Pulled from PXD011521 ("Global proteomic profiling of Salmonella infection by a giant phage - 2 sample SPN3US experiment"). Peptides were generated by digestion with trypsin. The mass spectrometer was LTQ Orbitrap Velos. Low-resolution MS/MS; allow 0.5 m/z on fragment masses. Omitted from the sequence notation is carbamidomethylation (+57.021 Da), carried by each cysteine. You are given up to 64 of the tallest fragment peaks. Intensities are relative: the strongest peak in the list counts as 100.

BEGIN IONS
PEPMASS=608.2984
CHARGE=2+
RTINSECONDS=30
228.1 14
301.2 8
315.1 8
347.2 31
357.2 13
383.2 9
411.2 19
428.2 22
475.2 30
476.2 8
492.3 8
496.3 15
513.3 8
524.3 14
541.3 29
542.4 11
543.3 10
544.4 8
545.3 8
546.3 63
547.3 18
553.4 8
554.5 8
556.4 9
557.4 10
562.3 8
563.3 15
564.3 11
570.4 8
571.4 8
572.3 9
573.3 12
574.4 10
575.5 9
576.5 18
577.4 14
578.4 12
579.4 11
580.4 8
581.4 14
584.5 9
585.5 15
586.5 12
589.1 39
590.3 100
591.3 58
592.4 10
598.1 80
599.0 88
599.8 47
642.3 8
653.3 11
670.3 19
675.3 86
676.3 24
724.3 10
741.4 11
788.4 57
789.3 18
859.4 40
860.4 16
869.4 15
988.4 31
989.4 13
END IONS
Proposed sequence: LNEALEAQGDR (0.99)
PTMs: none; Explained intensity: 53%; Backbone bonds with an ion: 7 of 10; Precursor neutral mass: 1214.582 Da
Peak assignments:
599.0,precursor-H2O++
675.3,y6
546.3,y5
788.4,y7
859.4,y8
347.2,y3
988.4,y9
475.2,y4
541.3,b5
676.3,y6 isotope
428.2,b4
670.3,b6
411.2,b4-NH3
547.3,y5 isotope
789.3,y7 isotope
860.4,y8 isotope
869.4,b8
524.3,b5-NH3
228.1,b2
357.2,b3
989.4,y9 isotope
653.3,b6-NH3
542.4,b5 isotope
741.4,b7
724.3,b7-NH3
476.2,y4 isotope
513.3,a5
642.3,a6